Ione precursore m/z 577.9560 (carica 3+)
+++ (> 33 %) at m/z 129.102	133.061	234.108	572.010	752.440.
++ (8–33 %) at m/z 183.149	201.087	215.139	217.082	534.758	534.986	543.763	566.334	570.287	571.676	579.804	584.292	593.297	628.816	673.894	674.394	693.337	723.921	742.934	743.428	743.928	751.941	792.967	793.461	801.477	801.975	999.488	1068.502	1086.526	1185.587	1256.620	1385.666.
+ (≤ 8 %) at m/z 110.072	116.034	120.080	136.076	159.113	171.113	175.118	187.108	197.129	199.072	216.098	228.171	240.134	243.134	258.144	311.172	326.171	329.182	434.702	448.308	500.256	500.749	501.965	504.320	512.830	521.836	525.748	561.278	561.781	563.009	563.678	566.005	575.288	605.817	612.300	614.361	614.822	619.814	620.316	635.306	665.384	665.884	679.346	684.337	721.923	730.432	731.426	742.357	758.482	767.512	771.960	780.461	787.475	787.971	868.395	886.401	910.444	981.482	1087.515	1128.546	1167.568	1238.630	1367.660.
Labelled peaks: 133.061 -> y1 | 234.108 -> y2 | 217.082 -> y2-NH3 | 1385.666 -> b12 | 628.816 -> b11^2 | 584.292 -> b10-H2O^2 | 693.337 -> b12^2 | 201.087 -> int(AE) | 534.758 -> b9-H2O^2 | 593.297 -> b10^2 | 543.763 -> b9^2 | 215.139 -> int(IT) | 1068.502 -> b9-H2O | 1086.526 -> b9 | 1256.620 -> b11 | 999.488 -> b8 | 1185.587 -> b10 | 684.337 -> b12-H2O^2 | 240.134 -> b2-H2O | 216.098 -> y2-H2O | 620.316 -> b11-H2O^2 iso1 | 243.134 -> int(EI) | 981.482 -> b8-H2O | 258.144 -> b2 | 187.108 -> int(SV) | 110.072 -> immonium H | 619.814 -> b11-H2O^2 | 1167.568 -> b10-H2O | 159.113 -> int(SV-CO) | 197.129 -> int(IT-H2O) | 1367.660 -> b12-H2O | 886.401 -> b7 | 329.182 -> b3 | 171.113 -> int(VA) | 868.395 -> b7-H2O | 434.702 -> b7-H2O^2 | 116.034 -> y1-NH3 | 612.300 -> y11-NH3^2 | 311.172 -> b3-H2O | 136.076 -> immonium Y
Potential peptides:
1. EKAYHEQLSVAEITN - high, 99%
Mods: none
Elemental formula: C75H118N20O27
Theoretical neutral mass: 1730.8475 Da
Intensity explained: 45%
Cleavages seen: 10 of 14

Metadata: Species in the dataset: Escherichia coli and Homo sapiens. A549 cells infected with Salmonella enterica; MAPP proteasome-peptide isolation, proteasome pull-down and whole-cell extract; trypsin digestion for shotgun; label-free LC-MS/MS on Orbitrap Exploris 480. Note that the peptides were measured with no protease digestion. MS2 spectra: HCD, acquired on Orbitrap Exploris 480.